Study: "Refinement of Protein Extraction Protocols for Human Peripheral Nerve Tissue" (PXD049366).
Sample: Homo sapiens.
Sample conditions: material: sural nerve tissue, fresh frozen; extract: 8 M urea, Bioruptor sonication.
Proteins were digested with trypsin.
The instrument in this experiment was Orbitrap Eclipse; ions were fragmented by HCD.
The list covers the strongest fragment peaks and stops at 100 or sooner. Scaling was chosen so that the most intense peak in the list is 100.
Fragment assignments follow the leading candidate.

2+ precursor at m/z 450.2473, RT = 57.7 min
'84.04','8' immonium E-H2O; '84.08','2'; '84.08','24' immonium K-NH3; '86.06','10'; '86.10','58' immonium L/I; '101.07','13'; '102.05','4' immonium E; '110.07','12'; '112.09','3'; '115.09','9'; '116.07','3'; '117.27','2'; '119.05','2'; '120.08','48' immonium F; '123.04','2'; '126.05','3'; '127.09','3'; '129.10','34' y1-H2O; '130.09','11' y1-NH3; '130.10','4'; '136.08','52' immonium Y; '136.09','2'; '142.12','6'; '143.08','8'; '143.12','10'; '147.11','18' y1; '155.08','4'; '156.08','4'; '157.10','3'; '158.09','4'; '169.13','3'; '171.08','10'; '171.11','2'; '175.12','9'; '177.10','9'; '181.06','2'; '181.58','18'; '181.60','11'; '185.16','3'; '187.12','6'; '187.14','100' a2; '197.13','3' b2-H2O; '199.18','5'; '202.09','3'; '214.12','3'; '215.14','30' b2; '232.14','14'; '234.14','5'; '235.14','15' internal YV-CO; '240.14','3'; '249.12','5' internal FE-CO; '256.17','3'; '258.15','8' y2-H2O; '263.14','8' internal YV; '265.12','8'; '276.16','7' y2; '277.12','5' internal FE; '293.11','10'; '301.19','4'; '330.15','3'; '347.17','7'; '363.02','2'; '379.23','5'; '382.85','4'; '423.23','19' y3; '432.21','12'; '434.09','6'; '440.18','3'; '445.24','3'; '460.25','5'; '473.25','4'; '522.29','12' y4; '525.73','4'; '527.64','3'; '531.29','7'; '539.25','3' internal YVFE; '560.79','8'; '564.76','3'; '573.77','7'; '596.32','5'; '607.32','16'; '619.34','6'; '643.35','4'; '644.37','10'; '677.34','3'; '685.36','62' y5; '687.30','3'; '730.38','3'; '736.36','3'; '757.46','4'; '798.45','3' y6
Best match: TLYVFEK
Estimated confidence: 99%
Elemental formula: C44H66N8O12; Precursor error: +0.0 ppm; Share of listed intensity explained: 58%; Bond coverage: 6 of 6; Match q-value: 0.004; Source protein: Myelin protein P0 (MPZ, P25189); Observed mass: 898.480 Da; Termini: one end was not made by the enzyme; Residues the ladder does not order: none